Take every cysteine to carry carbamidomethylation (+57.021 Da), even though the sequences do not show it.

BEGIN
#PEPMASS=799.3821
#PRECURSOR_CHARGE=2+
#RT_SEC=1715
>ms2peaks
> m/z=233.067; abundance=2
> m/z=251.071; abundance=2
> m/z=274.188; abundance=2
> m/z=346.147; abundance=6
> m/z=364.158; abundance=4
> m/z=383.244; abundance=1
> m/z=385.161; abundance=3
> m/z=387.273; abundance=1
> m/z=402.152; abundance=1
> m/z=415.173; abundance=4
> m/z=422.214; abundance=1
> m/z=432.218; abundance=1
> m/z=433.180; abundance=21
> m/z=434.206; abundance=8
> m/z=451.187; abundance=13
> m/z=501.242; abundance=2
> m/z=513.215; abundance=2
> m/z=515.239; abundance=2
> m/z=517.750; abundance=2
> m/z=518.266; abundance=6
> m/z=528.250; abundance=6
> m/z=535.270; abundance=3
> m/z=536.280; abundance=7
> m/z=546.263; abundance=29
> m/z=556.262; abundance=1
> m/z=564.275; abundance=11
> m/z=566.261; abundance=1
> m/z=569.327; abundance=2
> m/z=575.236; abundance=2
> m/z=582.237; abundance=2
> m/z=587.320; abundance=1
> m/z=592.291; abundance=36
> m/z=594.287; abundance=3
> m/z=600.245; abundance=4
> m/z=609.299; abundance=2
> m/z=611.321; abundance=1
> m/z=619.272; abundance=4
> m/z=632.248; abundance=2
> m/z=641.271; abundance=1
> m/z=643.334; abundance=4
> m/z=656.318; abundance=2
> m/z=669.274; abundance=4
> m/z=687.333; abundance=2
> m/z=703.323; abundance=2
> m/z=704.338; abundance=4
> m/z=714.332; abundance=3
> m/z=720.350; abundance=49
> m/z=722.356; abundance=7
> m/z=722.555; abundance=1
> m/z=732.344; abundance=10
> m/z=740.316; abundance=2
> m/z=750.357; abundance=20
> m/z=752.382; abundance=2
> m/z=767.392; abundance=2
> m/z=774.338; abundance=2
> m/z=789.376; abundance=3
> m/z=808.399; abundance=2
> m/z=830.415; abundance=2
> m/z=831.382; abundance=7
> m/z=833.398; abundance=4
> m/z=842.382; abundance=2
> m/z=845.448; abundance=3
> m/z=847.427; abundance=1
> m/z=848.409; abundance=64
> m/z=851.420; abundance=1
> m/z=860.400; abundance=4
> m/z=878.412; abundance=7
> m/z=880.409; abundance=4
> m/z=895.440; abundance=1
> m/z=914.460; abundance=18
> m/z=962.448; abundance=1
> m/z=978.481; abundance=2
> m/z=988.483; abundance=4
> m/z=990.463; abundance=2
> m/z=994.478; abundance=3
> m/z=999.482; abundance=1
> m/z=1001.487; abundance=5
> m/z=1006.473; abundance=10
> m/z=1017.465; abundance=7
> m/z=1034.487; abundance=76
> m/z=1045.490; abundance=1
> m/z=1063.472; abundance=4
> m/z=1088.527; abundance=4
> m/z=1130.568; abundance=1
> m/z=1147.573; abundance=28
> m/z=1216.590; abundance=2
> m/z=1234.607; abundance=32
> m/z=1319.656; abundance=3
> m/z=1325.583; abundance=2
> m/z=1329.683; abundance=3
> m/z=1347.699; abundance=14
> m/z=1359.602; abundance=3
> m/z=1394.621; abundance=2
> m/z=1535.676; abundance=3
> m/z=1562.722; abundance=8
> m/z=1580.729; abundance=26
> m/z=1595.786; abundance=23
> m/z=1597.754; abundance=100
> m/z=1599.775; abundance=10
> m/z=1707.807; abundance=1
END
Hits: {"M[Dioxidation]SLSLWQQGTCVR": "90%"}
Mods: dioxidation on M1 | Molecular formula: C66H108N20O22S2 | Theoretical neutral mass: 1596.7388 Da | Precursor error: +6.8 ppm | Share of listed intensity explained: 71% | Cleavages seen: 9 of 12 | Observed mass: 1596.750 Da | Residues whose order the peaks leave open: M1-S2, T10-C11, V12-R13
Peak identities: 274.188 is y(2) +VR, 535.270 is y(4) +TC, 592.291 is y(5) +G, 720.350 is y(6) +Q, 848.409 is y(7) +Q, 1034.487 is y(8) +W, 517.750 is y(8)++, 1147.573 is y(9) +L, 1234.607 is y(10) +S, 1347.699 is y(11) +L, 251.071 is b(2) +M[Dioxidation]S, 364.158 is b(3) +L, 451.187 is b(4) +S, 564.275 is b(5) +L, 750.357 is b(6) +W, 878.412 is b(7) +Q, 1006.473 is b(8) +Q, 703.323 is y(6)-NH3, 831.382 is y(7)-NH3, 1017.465 is y(8)-NH3, 1216.590 is y(10)-H2O, 609.299 is y(10)-NH3++, 1329.683 is y(11)-H2O, 346.147 is b(3)-H2O, 433.180 is b(4)-H2O, 546.263 is b(5)-H2O, 732.344 is b(6)-H2O, 860.400 is b(7)-H2O, 1045.490 is b(9)-H2O, 536.280 is a(5), 722.356 is a(6), 978.481 is a(8), 1597.754 is precursor

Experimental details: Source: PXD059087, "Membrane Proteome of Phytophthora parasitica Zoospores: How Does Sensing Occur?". The sample under study is from Phytophthora nicotianae. Conditions of this sample: material: zoospore flagella membrane fraction; time: zoospore stage; medium: V8 liquid medium, then 2% water agar for 7 days, zoospores released in water; extract: membrane-enriched (Mem-PER), SDS-PAGE gel band in-gel tryptic digest. Digestion was done with trypsin. Instrument of acquisition: timsTOF Pro.